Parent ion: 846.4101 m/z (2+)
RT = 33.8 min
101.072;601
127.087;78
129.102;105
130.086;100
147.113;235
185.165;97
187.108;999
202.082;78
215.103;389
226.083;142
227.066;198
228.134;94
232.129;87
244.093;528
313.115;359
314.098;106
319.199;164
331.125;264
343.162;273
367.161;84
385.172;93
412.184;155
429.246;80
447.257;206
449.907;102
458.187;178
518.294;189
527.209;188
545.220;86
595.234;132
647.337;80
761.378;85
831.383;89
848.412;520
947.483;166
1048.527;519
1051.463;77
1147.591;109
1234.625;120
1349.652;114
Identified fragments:
y1: 147.113
y3: 319.199
y4: 447.257
y5: 518.294
y6: 647.337
y7: 761.378
y8: 848.412
y9: 947.483
y10: 1048.527
y11: 1147.591
y12: 1234.625
y13: 1349.652
b2: 215.103
b3: 343.162
b4: 458.187
b5: 545.220
y1-H2O: 129.102
y1-NH3: 130.086
y4-H2O: 429.246
y8-NH3: 831.383
b5-H2O: 527.209
a2: 187.108
SN internal: 202.082
VQ internal: 228.134
QD internal: 244.093
QDS-H2O internal: 313.115
QDS internal: 331.125
immonium Q: 101.072
Ranking: {"DVQDSVTVSNEAQTAK": 0.99}
PTMs: none; Molecular formula: C68H114N20O30; Error: +2.8 ppm; Cleavages seen: 13 of 15; Residues whose order the peaks leave open: D1-V2, T14-A15

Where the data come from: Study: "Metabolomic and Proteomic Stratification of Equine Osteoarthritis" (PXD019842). The analysed material came from Equus caballus. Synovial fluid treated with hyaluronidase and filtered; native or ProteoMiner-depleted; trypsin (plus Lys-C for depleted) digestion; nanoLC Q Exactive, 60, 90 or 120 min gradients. Experimental condition: material: synovial fluid; extract: ProteoMiner depleted. Proteins were digested with trypsin. Spectra were acquired on Q Exactive.